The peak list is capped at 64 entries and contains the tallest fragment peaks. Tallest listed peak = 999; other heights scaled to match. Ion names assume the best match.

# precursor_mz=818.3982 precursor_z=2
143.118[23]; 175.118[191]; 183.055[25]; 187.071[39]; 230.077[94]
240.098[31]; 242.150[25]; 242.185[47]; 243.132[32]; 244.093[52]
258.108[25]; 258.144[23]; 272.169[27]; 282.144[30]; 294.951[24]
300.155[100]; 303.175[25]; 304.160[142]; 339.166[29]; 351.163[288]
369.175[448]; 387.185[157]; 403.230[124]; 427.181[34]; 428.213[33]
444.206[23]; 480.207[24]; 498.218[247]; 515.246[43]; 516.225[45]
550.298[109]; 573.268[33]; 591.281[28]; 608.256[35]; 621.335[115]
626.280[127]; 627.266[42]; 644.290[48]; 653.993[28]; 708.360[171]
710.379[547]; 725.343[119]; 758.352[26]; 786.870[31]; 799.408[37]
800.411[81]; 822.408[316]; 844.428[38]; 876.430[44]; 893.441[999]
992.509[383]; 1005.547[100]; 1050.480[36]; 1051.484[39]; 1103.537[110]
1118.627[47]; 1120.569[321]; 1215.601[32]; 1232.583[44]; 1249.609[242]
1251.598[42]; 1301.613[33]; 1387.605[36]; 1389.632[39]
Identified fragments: y8 = 893.441, b3-18 = 369.175, y9 = 992.509, y10 = 1120.569, y7 = 822.408, b4-18 = 498.218, y11 = 1249.609, y1 = 175.118, y6 = 708.360, b3 = 387.185, y2 = 304.160, b5-18 = 626.280, y3 = 403.230, b6-18 = 725.343, y5 = 621.335, y10-17 = 1103.537, y4 = 550.298, b5 = 644.290, b4 = 516.225, y11-17 = 1232.583, y8-17 = 876.430, b5-17 = 627.266, EQVA internal = 428.213, EQ-18 internal = 240.098, EQ internal = 258.108, KE internal = 258.144
Top hit: [Acetyl]-ESKEQVANSAFVER
Certainty: probable
Alternatives: none
Mods: acetylation on the N-terminus; Calculated monoisotopic mass: 1634.7900 Da; Mass error: -5.0 ppm

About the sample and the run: The sample is from Homo sapiens. Experimental condition: run type: fraction series; strain: Jurkat; material: cell lysate; extract: ubiquitinated peptides (COFRADIC enrichment); method: Q Exactive. The spectra were recorded with HCD fragmentation.